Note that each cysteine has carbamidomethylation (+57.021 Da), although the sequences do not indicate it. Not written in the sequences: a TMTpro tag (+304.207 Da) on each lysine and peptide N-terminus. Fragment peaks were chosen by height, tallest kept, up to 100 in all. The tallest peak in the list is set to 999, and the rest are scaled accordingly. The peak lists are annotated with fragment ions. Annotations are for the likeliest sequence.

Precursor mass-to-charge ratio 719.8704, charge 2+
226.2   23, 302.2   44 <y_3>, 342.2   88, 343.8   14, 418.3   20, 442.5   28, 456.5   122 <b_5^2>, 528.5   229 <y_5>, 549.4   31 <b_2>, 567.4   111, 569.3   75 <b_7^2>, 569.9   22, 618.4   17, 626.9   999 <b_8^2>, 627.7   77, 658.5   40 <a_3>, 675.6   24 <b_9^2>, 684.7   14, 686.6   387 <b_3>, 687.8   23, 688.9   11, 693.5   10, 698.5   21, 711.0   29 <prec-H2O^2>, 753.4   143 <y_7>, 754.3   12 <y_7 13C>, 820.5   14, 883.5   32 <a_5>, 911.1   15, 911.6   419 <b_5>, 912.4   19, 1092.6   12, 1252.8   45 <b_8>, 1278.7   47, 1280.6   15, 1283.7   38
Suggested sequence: LMHPQPEDPA, probability 0.99
Calculated monoisotopic mass: 1437.7247 Da
Precursor error: +1.1 ppm
Share of listed intensity explained: 80%
Protein match: S-arrestin (Sag, P20443)
Location: 356-365
Precursor neutral mass: 1437.726 Da

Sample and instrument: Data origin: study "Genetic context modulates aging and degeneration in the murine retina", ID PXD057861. The biological source of the sample is Mus musculus. Conditions of this sample: material: retina; mixed conditions: nine mouse strains at 4, 12 and 18 months, both sexes, plus pooled carrier channel. The proteins had been digested by trypsin. Spectra from Orbitrap Eclipse, fragmentation method CID. Fragment m/z values are accurate only to about 0.5.